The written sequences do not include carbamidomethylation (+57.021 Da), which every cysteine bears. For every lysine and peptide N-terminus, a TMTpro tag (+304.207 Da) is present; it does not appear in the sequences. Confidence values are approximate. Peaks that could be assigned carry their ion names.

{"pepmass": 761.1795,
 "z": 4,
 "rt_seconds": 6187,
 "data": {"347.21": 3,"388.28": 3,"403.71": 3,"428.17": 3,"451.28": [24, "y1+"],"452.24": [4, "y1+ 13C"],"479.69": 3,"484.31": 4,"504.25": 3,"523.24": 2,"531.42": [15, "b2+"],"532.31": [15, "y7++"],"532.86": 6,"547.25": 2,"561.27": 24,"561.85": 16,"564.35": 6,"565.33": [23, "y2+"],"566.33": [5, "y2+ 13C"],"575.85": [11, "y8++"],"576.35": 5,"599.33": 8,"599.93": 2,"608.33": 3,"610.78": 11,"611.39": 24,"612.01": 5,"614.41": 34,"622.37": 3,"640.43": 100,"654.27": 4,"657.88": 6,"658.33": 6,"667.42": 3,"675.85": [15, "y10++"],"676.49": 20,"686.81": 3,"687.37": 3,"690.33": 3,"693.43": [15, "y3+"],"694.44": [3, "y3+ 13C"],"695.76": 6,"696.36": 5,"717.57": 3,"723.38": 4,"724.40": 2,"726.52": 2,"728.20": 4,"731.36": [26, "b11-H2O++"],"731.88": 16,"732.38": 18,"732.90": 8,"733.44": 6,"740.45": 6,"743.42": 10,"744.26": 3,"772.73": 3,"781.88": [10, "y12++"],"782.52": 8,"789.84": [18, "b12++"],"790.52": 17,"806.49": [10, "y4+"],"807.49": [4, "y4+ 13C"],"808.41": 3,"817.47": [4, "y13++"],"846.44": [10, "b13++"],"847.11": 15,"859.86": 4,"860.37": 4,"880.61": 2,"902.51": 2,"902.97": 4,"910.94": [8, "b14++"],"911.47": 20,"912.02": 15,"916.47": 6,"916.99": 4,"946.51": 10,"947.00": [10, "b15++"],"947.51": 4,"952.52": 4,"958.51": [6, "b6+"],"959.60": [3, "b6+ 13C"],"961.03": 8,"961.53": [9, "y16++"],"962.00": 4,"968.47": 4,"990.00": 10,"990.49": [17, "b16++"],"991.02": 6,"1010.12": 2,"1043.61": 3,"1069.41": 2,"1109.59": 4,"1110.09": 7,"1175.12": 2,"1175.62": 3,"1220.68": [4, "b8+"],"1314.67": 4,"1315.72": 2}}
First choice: LIPSENYVSTAVLEASGTVLQNK [99%]
Modifications: only the fixed ones | Chemical formula: C123[13C]14H227N29[15N]4O43 | Calculated monoisotopic mass: 3040.6942 Da | Error: -1.7 ppm | Bond coverage: 15 of 22 | Protein: Serine hydroxymethyltransferase (glyA, A0A291QEP3) | Measured neutral mass: 3040.689 Da | Order not fixed by the main ion series: L1-I2, P3-N6, S9-T10, G17-V19

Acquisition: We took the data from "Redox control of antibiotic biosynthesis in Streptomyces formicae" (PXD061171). Sample origin: Streptomyces formicae. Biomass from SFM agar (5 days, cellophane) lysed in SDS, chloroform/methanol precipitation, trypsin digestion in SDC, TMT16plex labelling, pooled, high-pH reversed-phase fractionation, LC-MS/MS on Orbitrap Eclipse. Cleaved with trypsin. Instrument: Orbitrap Eclipse, CID. Fragment m/z values are accurate only to about 0.5.